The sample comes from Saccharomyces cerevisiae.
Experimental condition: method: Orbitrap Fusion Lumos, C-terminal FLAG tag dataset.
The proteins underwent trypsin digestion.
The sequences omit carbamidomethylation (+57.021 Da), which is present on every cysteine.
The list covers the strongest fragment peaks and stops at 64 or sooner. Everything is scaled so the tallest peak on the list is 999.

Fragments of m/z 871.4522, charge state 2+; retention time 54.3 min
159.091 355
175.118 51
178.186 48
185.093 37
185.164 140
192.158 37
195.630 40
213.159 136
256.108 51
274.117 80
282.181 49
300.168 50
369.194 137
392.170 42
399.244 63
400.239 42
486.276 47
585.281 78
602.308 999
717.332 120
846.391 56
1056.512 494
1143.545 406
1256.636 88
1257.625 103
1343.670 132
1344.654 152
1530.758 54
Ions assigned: 159.09: W immonium, 175.12: y1+, 185.09: int SP, 185.16: a2+, 213.16: b2+, 256.11: int WS-H2O, 274.12: int WS, 392.17: y3+, 399.24: b3+, 486.28: b4+, 585.28: y5-NH3+, 602.31: y5+, 717.33: y6+, 846.39: y7+, 1056.51: y9+, 1143.55: y10+, 1256.64: y11+, 1343.67: y12+
Candidates:
* VLWSLSPLEDPLGCR (confident)
Modified residues: only the fixed ones | Calculated monoisotopic mass: 1740.8869 Da | Share of listed intensity explained: 83% | Neutral mass: 1740.890 Da